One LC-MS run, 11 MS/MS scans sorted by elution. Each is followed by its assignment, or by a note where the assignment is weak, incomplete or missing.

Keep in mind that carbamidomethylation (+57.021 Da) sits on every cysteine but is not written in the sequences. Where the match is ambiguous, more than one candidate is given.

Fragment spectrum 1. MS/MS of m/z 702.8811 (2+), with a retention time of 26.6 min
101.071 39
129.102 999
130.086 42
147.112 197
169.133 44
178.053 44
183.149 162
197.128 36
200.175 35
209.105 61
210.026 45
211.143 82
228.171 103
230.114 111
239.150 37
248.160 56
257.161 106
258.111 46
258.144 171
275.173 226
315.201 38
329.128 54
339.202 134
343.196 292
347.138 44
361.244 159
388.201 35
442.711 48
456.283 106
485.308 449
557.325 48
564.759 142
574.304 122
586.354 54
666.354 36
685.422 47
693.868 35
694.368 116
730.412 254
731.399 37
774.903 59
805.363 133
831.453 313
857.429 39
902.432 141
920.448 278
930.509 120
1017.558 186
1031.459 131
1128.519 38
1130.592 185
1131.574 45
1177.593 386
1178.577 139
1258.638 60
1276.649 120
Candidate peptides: {"KVCSVTGSTPIQK": 0.99}
Modifications: only the fixed ones
Matched intensity: 70%
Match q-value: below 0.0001
Source protein: ABC transporter substrate-binding protein (RAM_12015, A0A9R0NUI9)
Protein's organism: Amycolatopsis mediterranei
Explained peaks:
- Q immonium, 101.07
- y_1-18, 129.10
- y_1-17, 130.09
- y_1, 147.11
- a_2, 200.18
- b_2-17, 211.14
- b_2, 228.17
- y_2-18, 257.16
- y_2-17, 258.14
- y_2, 275.17
- internal-VCS-18, 329.13
- internal-PIQ, 339.20
- internal-VCS, 347.14
- b_3, 388.20
- y_4, 485.31
- b_5, 574.30
- y_5, 586.35
- p-18^2, 693.87
- p-17^2, 694.37
- y_7, 730.41
- y_8, 831.45
- b_9-18, 902.43
- b_9, 920.45
- y_9, 930.51
- y_10, 1017.56
- b_11, 1130.59
- y_11, 1177.59
- b_12, 1258.64
- y_12, 1276.65

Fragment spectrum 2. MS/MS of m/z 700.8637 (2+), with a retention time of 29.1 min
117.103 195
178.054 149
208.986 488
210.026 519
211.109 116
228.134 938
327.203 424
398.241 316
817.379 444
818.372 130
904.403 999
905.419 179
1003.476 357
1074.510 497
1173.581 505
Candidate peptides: {"VQVAVSGPNETGSR": 0.90}
Modifications: none
Matched intensity: 73%
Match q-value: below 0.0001
Source protein: 6-deoxyerythronolide-B synthase (RAM_03160, A0A9R0NR59)
Protein's organism: Amycolatopsis mediterranei
Explained peaks:
- b_2-17, 211.11
- b_2, 228.13
- b_3, 327.20
- b_4, 398.24
- y_8, 817.38
- y_9, 904.40
- y_10, 1003.48
- y_11, 1074.51
- y_12, 1173.58

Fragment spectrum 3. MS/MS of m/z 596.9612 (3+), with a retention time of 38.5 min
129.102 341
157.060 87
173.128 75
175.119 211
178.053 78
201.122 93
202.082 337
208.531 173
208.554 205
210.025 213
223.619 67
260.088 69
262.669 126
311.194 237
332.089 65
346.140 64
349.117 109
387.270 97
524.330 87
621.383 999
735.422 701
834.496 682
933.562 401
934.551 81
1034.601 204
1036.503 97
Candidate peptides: {"SNM(+15.99)SGDFTVVNPHLVR": 0.99}
Modifications: oxidation on M3
Matched intensity: 76%
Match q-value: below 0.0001
Source protein: Ribonucleoside-diphosphate reductase (RAM_14635, A0A9R0U8C9)
Protein's organism: Amycolatopsis mediterranei
Explained peaks:
- internal-TV-28, 173.13
- y_1, 175.12
- internal-TV, 201.12
- b_2, 202.08
- internal-SGD, 260.09
- y_4^2, 262.67
- y_5^2, 311.19
- b_3-17, 332.09
- b_3, 349.12
- y_3, 387.27
- y_4, 524.33
- y_5, 621.38
- y_6, 735.42
- y_7, 834.50
- y_8, 933.56
- y_9, 1034.60

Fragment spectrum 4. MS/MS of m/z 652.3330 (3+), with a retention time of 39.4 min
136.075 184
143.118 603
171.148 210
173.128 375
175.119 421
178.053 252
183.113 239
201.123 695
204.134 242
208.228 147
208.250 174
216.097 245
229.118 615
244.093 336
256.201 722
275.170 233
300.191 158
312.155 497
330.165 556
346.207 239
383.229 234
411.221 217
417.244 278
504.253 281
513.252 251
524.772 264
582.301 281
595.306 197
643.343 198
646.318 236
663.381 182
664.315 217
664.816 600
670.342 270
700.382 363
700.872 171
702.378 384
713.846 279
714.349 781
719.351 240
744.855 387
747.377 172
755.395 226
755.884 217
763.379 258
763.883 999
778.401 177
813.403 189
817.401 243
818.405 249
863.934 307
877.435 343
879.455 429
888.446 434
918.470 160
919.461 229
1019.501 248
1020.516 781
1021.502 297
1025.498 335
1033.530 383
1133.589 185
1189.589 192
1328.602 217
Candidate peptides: {"RFAEKDESLTDFAVAAGK": 0.90}
Modifications: none
Matched intensity: 11%
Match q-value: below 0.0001
Source protein: Beta-ketoacyl-[acyl-carrier-protein] synthase III (fabH, A0A9R0NU14)
Protein's organism: Amycolatopsis mediterranei
Explained peaks:
- y_2, 204.13
- y_3, 275.17
- y_4, 346.21
- b_4, 504.25
- y_7, 663.38
- b_6, 747.38
- y_8, 778.40
- y_16-18^2, 817.40
- y_9, 879.46
Likely also present: LDTVVVSSQHADGIDLER [z=3] - y_1 175.12, b_2 229.12, b_3 330.17, y_3 417.24, y_6 702.38, y_9 1025.50

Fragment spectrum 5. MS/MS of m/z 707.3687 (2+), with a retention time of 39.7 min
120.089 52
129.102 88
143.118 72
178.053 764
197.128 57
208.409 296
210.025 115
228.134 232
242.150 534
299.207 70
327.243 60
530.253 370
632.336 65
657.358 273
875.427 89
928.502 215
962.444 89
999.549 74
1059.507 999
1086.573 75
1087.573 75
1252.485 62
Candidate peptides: {"AGLLPSGADVAEASR": 0.90}
Modifications: none
Matched intensity: 45%
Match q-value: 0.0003
Source protein: Chromosome segregation ATPase (RAM_14190, A0A9R0NVD5)
Protein's organism: Amycolatopsis mediterranei
Explained peaks:
- b_3, 242.15
- y_11^2, 530.25
- y_6, 632.34
- y_9, 875.43
- y_10, 962.44
- y_11, 1059.51
Likely also present: GLGVSAGTLPQVEGK [z=2] - b_3 228.13, y_6 657.36, y_10 999.55, y_11 1086.57

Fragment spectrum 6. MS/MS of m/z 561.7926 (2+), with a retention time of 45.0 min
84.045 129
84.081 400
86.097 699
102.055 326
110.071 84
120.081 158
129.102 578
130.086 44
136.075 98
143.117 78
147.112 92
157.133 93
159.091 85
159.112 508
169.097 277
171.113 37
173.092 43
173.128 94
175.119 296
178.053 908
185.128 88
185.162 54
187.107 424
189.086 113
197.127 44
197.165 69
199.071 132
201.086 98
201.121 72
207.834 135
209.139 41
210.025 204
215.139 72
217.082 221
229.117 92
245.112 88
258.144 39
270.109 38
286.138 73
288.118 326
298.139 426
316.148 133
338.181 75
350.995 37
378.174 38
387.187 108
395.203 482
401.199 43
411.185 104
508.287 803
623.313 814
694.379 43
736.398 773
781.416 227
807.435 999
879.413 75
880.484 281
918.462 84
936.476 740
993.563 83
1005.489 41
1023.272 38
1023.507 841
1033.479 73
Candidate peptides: {"VSEALDLGYR": 0.99}
Modifications: none
Matched intensity: 72%
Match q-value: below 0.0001
Source protein: DUF1737 domain-containing protein (RAM_41360, A0A9R0UD94)
Protein's organism: Amycolatopsis mediterranei
Explained peaks:
- E-18 immonium, 84.05
- L/I immonium, 86.10
- E immonium, 102.06
- Y immonium, 136.08
- internal-LG-28, 143.12
- internal-AL-28, 157.13
- a_2, 159.11
- b_2-18, 169.10
- internal-LG, 171.11
- internal-EA-28, 173.09
- y_1, 175.12
- internal-AL, 185.13
- b_2, 187.11
- internal-SE-28, 189.09
- internal-SE-18, 199.07
- internal-EA, 201.09
- internal-LD-28, 201.12
- internal-SE, 217.08
- internal-LD, 229.12
- internal-SEA-18, 270.11
- internal-DLG, 286.14
- internal-SEA, 288.12
- b_3-18, 298.14
- b_3, 316.15
- y_2, 338.18
- y_3-17, 378.17
- b_4, 387.19
- y_3, 395.20
- internal-SEAL, 401.20
- y_4, 508.29
- y_5, 623.31
- y_6, 736.40
- y_7, 807.44
- y_8-18, 918.46
- y_8, 936.48
- y_9-18, 1005.49
- y_9, 1023.51

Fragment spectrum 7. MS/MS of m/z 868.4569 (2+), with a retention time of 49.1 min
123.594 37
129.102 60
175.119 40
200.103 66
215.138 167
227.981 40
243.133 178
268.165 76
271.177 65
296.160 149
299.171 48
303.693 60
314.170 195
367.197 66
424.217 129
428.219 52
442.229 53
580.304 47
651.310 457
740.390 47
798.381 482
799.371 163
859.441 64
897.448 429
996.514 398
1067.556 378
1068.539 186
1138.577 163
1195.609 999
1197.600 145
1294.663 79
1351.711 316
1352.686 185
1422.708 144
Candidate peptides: {"ELAAGVGAAVVFPEYSR": 0.99}
Modifications: none
Matched intensity: 80%
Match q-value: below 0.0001
Source protein: Lipase (RAM_01600, A0A9R0NQM0)
Protein's organism: Amycolatopsis mediterranei
Explained peaks:
- y_1, 175.12
- internal-AAG, 200.10
- a_2, 215.14
- b_2, 243.13
- b_3-18, 296.16
- internal-AAGV, 299.17
- b_3, 314.17
- b_4-18, 367.20
- b_5-18, 424.22
- b_5, 442.23
- b_7-18, 580.30
- y_5, 651.31
- b_9, 740.39
- y_6, 798.38
- p-18^2, 859.44
- y_7, 897.45
- y_8, 996.51
- y_9, 1067.56
- y_10, 1138.58
- y_11, 1195.61
- y_12, 1294.66
- y_13, 1351.71

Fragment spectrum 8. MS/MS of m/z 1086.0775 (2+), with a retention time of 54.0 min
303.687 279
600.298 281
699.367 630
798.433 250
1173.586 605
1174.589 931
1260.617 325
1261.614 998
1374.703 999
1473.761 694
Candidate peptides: {"LADTGAAVVLSPEEATSEVIAK": 0.60}
Explained peaks:
- b_7, 600.30
- b_8, 699.37
- b_9, 798.43
- y_11, 1173.59
- y_12, 1260.62

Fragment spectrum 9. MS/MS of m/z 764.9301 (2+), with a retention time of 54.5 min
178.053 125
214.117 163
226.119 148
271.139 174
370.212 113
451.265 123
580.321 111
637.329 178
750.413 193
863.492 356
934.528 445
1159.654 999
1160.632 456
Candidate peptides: {"VGVNPQALLADLYR": 0.90}
Modifications: none
Matched intensity: 84%
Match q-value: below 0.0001
Source protein: DNA topoisomerase (ATP-hydrolyzing) (RAM_06580, A0A9R0U6Q3)
Protein's organism: Amycolatopsis mediterranei
Explained peaks:
- internal-VN, 214.12
- internal-PQ, 226.12
- internal-GVN, 271.14
- b_4, 370.21
- y_3, 451.27
- y_10^2, 580.32
- y_5, 637.33
- y_6, 750.41
- y_7, 863.49
- y_8, 934.53
- y_10, 1159.65

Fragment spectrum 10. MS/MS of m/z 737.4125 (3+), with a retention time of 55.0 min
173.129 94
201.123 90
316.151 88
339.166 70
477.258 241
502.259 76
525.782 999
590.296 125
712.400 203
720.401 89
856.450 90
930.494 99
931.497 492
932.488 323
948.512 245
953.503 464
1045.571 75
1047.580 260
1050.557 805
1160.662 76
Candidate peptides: {"QHLLDLLDVLPPGSPIPTER": 0.90}
Modifications: none
Matched intensity: 87%
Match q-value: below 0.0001
Source protein: GntR family transcriptional regulator (RAM_44055, A0A9R0UDY9)
Protein's organism: Amycolatopsis mediterranei
Explained peaks:
- internal-PPGS, 339.17
- y_9^2, 477.26
- y_4, 502.26
- y_10^2, 525.78
- b_5-17, 590.30
- y_6, 712.40
- b_6, 720.40
- y_8, 856.45
- b_8-18, 930.49
- b_8-17, 931.50
- b_8, 948.51
- y_9, 953.50
- b_9, 1047.58
- y_10, 1050.56
- b_10, 1160.66

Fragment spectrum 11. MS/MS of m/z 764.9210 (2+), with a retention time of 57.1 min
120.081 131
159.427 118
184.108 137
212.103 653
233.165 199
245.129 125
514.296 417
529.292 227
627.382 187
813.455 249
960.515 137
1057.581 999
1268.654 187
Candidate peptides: {"FLPNPFWIPELR": 0.99}
Modifications: none
Matched intensity: 97%
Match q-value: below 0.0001
Source protein: GlmZ(SRNA)-inactivating NTPase (RAM_14125, A0A9R0NVC5)
Protein's organism: Amycolatopsis mediterranei
Explained peaks:
- F immonium, 120.08
- internal-PN-28, 184.11
- internal-PN, 212.10
- a_2, 233.17
- internal-PF, 245.13
- y_4, 514.30
- y_8^2, 529.29
- y_5, 627.38
- y_6, 813.46
- y_7, 960.52
- y_8, 1057.58
- y_10, 1268.65

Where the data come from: The sample analysed here came from Amycolatopsis mediterranei S699. Experimental condition: material: cells. Proteins were cut into peptides with trypsin. Note that the instrument was Q Exactive.